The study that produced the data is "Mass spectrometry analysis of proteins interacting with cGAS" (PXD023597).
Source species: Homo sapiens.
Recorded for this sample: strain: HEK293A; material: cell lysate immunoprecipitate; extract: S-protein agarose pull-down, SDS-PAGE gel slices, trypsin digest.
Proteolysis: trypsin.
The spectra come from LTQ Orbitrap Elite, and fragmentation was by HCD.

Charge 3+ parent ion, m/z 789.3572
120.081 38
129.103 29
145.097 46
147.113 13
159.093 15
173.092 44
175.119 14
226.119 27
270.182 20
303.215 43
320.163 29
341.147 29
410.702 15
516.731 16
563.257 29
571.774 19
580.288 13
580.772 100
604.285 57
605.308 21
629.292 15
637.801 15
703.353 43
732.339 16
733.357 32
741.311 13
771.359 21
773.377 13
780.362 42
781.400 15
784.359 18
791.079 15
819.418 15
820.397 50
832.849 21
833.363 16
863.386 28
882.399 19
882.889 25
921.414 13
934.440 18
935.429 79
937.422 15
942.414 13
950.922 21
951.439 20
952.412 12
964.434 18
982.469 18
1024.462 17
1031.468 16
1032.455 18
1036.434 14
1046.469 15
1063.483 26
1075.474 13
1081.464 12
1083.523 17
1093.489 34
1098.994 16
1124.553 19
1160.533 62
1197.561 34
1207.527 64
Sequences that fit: {"TAFFHVC[Carbamidomethyl]TQNPQDSQ[Deamidated]WDRK": "leaning, 65%"}
Neutral mass: 2365.050 Da
Fragment assignments: 147.11 is y1, 303.22 is y2, 733.36 is y5, 820.40 is y6, 410.70 is y6²⁺, 935.43 is y7, 1063.48 is y8, 1160.53 is y9, 580.77 is y9²⁺, 637.80 is y10²⁺, 173.09 is b2, 320.16 is b3, 604.29 is b5, 703.35 is b6, 863.39 is b7, 964.43 is b8, 129.10 is y1-H2O, 1046.47 is y8-NH3, 571.77 is y9-H2O²⁺, 1075.47 is b9-NH3, 145.10 is a2, 226.12 is int. PQ, 341.15 is int. PQD, 120.08 is immonium F, 159.09 is immonium W